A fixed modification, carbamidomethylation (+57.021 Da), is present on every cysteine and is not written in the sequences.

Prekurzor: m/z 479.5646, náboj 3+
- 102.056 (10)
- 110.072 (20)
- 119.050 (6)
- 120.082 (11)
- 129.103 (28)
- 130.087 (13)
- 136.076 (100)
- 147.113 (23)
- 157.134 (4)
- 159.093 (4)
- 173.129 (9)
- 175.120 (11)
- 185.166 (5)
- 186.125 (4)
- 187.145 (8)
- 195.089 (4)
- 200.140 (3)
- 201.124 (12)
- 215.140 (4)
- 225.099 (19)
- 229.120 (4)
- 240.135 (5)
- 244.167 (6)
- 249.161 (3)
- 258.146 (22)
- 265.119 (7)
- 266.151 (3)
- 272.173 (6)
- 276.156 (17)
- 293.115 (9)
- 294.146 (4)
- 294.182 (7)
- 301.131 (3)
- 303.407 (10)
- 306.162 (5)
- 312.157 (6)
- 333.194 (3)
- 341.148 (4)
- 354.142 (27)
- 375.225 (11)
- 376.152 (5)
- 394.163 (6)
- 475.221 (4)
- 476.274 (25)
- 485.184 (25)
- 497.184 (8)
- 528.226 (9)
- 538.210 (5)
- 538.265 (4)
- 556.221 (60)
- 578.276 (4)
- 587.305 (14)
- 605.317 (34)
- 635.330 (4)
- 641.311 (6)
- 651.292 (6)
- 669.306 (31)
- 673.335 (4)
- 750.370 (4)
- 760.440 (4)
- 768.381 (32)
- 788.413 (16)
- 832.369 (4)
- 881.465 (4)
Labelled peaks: [(102.056, "immonium E"), (110.072, "immonium H"), (129.103, "y1-H2O"), (130.087, "y1-NH3"), (136.076, "immonium Y"), (147.113, "y1"), (173.129, "TV-CO internal"), (201.124, "TV internal"), (225.099, "b2"), (229.120, "VE internal"), (258.146, "y2-H2O"), (265.119, "YE-CO internal"), (276.156, "y2"), (293.115, "YE internal"), (354.142, "b3"), (375.225, "y3"), (376.152, "YET-H2O internal"), (394.163, "YET internal"), (476.274, "y4"), (485.184, "b4"), (528.226, "a5"), (538.210, "b5-H2O"), (556.221, "b5"), (587.305, "y5-H2O"), (605.317, "y5"), (641.311, "a6"), (651.292, "b6-H2O"), (669.306, "b6"), (750.370, "y6-H2O"), (768.381, "y6"), (832.369, "b7"), (881.465, "y7")]
Call: SHEMALYETVEK
Assignment confidence: 0.99
Modifications: none
Elemental formula: C62H97N15O22S
Precursor mass error: +4.6 ppm
Explained intensity: 77%
Backbone bonds with an ion: 10 of 11
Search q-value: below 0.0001
Stretches of unproven order: S1-H2

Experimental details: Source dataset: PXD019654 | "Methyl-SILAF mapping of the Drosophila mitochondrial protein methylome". The sample is from Drosophila melanogaster. Protease for the digest: trypsin. For these spectra the fragmentation method was HCD.